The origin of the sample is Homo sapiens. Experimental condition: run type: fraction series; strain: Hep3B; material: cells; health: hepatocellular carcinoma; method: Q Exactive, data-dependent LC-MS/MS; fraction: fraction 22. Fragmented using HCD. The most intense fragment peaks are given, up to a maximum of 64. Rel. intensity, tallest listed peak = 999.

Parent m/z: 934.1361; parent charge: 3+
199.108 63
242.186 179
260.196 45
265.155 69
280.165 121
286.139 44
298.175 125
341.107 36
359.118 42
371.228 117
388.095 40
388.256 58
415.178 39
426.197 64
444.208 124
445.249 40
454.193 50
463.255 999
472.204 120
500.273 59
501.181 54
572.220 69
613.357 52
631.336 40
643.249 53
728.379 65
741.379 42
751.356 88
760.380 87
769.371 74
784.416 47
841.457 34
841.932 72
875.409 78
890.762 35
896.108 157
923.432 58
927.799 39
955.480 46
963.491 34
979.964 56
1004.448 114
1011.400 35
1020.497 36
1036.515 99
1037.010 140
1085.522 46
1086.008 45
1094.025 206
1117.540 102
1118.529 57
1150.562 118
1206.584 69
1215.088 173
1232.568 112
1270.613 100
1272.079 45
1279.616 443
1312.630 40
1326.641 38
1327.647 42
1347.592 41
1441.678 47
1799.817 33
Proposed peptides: {"LKEEIDLLNRDLDDIEDENEQLK picked at isotope +1": "90%"}
Monoisotopic mass: 2798.3822 Da
Matched intensity: 55%
From protein: PRKC apoptosis WT1 regulator protein (PAWR, Q96IZ0)
Location: 303-325
Protein's organism: Homo sapiens
Neutral mass: 2799.386 Da (M+1 peak)
Residues whose order the peaks leave open: N9-L12, N19-E20, L22-K23
Fragment ions: [(1279.616, "y21²⁺"), (1094.025, "y18²⁺"), (242.186, "b2"), (1215.088, "y20²⁺"), (896.108, "y22³⁺"), (1037.010, "y17²⁺ 13C"), (298.175, "b5-H2O²⁺"), (1150.562, "y19²⁺"), (371.228, "b3"), (1004.448, "y8"), (1232.568, "y10"), (1117.540, "y9"), (1270.613, "b21²⁺"), (1036.515, "y17²⁺"), (760.380, "y6"), (875.409, "y7"), (841.932, "b14²⁺"), (1206.584, "b20²⁺"), (728.379, "b6"), (500.273, "b4"), (923.432, "y15²⁺"), (388.256, "y3"), (979.964, "y16²⁺"), (613.357, "b5"), (784.416, "b13²⁺"), (1085.522, "y18-NH3²⁺"), (260.196, "y2"), (359.118, "internal-DEN"), (1347.592, "y11"), (631.336, "y5"), (927.799, "precursor-H2O³⁺"), (1020.497, "b17²⁺"), (341.107, "internal-DEN-H2O"), (841.457, "b7")]